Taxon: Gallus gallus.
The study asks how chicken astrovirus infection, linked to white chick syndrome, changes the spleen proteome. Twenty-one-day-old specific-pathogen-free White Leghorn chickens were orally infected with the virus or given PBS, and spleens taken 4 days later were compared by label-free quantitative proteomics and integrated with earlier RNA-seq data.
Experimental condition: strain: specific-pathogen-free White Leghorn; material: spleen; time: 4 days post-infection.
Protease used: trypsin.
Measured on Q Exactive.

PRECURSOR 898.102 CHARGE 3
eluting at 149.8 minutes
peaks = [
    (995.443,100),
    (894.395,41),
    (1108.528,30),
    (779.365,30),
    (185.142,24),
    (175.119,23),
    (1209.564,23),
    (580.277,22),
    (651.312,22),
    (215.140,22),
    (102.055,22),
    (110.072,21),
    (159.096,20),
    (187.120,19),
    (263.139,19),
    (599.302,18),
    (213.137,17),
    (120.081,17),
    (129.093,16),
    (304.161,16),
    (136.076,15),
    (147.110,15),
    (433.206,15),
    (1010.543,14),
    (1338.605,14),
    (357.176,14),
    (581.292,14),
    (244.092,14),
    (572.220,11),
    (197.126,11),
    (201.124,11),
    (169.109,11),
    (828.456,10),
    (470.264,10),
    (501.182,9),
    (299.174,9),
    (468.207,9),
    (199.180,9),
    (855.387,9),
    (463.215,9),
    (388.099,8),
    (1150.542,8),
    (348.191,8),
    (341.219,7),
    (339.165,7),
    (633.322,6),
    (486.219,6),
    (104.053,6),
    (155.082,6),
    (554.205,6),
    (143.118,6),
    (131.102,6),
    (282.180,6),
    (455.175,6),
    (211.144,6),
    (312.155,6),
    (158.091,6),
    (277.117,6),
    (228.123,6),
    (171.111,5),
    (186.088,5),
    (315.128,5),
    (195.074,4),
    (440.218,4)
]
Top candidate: ELENLIANLGTGEETITDQAFEER
How sure: confident
Other candidates: none
Calculated monoisotopic mass: 2691.2875 Da | Share of listed intensity explained: 61% | Bonds covered: 14 of 23 | Observed mass: 2691.284 Da | Residues whose order the peaks leave open: E1-N4, I6-L9, G10-E13
Fragment assignments: 102.055 = a1 | 120.081 = immonium F | 143.118 = int LG-CO | 158.091 = y1-NH3 | 171.111 = int LG | 175.119 = y1 | 186.088 = int AN | 215.140 = a2 | 244.092 = int EN | 277.117 = int FE | 299.174 = int IAN | 304.161 = y2 | 315.128 = int DQA | 339.165 = int LEN-H2O | 341.219 = int NLI | 357.176 = int LEN | 433.206 = y3 | 468.207 = b4-H2O | 470.264 = int LENL | 486.219 = b4 | 580.277 = y4 | 581.292 = b5-H2O | 599.302 = b5 | 651.312 = y5 | 779.365 = y6 | 894.395 = y7 | 995.443 = y8 | 1010.543 = b9 | 1108.528 = y9 | 1209.564 = y10 | 1338.605 = y11